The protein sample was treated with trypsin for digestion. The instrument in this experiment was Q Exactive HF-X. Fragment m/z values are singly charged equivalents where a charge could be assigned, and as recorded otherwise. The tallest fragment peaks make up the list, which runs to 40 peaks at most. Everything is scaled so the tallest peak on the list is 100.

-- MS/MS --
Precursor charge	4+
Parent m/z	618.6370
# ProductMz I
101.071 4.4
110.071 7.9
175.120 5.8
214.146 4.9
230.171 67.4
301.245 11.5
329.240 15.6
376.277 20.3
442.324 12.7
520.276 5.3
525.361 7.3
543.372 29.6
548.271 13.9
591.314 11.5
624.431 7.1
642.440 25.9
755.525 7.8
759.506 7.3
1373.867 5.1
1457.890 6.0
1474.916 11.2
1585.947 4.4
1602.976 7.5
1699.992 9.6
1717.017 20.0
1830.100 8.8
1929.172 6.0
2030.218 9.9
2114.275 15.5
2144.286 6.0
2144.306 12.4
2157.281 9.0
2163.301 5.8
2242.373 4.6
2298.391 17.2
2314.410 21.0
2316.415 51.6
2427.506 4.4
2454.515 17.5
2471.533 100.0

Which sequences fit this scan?
(+229.16)-VLTVINQTQK(+229.16)ENLRK(+229.16)
Probability: 99%
Could also be: -

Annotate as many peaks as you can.
101.071 → Q immonium
230.171 → cleaved tag
301.245 → a1
329.240 → b1
376.277 → y1
442.324 → b2
525.361 → b3-H2O
543.372 → b3
624.431 → b4-H2O
642.440 → b4
755.525 → b5
759.506 → y4
1373.867 → y7
1457.890 → y8-NH3
1474.916 → y8
1585.947 → y9-NH3
1602.976 → y9
1699.992 → y10-NH3
1717.017 → y10
1830.100 → y11
1929.172 → y12
2030.218 → y13
2471.533 → prec